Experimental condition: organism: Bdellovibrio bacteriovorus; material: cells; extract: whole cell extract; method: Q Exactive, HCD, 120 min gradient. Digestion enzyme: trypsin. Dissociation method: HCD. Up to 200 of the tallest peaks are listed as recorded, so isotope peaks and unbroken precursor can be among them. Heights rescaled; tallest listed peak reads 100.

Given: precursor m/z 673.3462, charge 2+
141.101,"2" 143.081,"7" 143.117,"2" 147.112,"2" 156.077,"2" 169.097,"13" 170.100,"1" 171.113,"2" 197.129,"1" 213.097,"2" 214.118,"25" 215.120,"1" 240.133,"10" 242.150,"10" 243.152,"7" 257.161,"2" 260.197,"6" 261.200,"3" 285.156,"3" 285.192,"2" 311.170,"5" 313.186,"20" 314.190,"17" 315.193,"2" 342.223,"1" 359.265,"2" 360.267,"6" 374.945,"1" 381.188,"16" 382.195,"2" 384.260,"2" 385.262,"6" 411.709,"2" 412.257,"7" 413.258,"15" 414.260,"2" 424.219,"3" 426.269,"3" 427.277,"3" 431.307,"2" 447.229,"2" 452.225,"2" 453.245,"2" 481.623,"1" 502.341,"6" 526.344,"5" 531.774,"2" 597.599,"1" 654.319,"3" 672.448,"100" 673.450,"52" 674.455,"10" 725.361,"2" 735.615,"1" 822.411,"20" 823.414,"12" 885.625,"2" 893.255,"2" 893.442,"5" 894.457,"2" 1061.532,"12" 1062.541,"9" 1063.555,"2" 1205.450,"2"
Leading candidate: AAAAPAAPATTAPAGH (confident, 99%)
Precursor mass error: -0.6 ppm | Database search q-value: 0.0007 | Species: Bdellovibrio bacteriovorus | Measured neutral mass: 1344.678 Da | Cleavage: one end was not made by the enzyme | Order not fixed by the main ion series: P5-A6, P13-A14
Fragment matches: y1 at 156.077 | y2 at 213.097 | y4 at 381.188 | y5 at 452.225 | y7 at 654.319 | y8 at 725.361 | y9 at 822.411 | y9²⁺ at 411.709 | y10 at 893.442 | y10²⁺ at 447.229 | y12 at 1061.532 | b2 at 143.081 | b3 at 214.118 | b4 at 285.156 | b6 at 453.245 | b11 at 894.457 | a4 at 257.161 | int(AP-CO) at 141.101 | int(AP) at 169.097 | int(AAP) at 240.133 | int(AAAP) at 311.170 | int(AP) isotope at 170.100 | b3 isotope at 215.120 | y9 isotope at 823.414 | y12 isotope at 1062.541